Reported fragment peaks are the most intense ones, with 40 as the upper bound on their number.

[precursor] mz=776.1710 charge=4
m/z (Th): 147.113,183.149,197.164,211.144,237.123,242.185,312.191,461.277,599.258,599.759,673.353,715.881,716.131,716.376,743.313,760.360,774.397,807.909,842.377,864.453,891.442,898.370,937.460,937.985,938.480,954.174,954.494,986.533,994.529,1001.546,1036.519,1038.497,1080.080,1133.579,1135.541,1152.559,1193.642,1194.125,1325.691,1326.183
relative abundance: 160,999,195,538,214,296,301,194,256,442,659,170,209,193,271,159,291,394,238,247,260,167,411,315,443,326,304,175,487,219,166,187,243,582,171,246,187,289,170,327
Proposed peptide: KIPITYNNGILFIHTDKPVYTPDQSVK (99%)
Mods: none
Molecular formula: C144H225N35O41
Measured neutral mass: 3100.655 Da
Stretches of unproven order: K1-I2, P3-I4, T5-Y6, N7-G9, H14-K17, P22-D23, Q24-V26
Peak labels: 147.113 y1 | 183.149 int(IP-28) | 211.144 int(IP) | 242.185 b2 | 312.191 int(PIT) | 461.277 y4 | 673.353 y6 | 715.881 y25^4+ | 716.131 y25^4+ isotope | 716.376 y25^4+ 2nd isotope | 774.397 y7 | 807.909 y14^2+ | 864.453 y15^2+ | 937.460 y8 | 937.985 y16^2+ | 938.480 y16^2+ isotope | 954.174 y25^3+ | 994.529 y17^2+ | 1001.546 b9 | 1036.519 y9 | 1133.579 y10 | 1193.642 y21^2+ | 1325.691 y23^2+ | 1326.183 y23^2+ isotope

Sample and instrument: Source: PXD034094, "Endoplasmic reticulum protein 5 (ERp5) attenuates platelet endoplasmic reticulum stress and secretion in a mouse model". Species of origin: Mus musculus. The study asks how loss of the intracellular protein disulphide isomerase ERp5 (Pdia6) affects platelet ER stress and secretion, using mice with a platelet-specific ERp5 knockout (Pf4Cre+/ERp5fl/fl) and wild-type controls. Platelet lysates and thrombin-activated releasates were profiled by label-free proteomics. Sample details: genotype: wild type; material: platelet releasate; treatment: thrombin 0.5 U/ml; time: 5 min; sex: male. Enzymatic digestion was performed using trypsin. For these measurements the instrument was Q Exactive HF and fragmentation was done by HCD.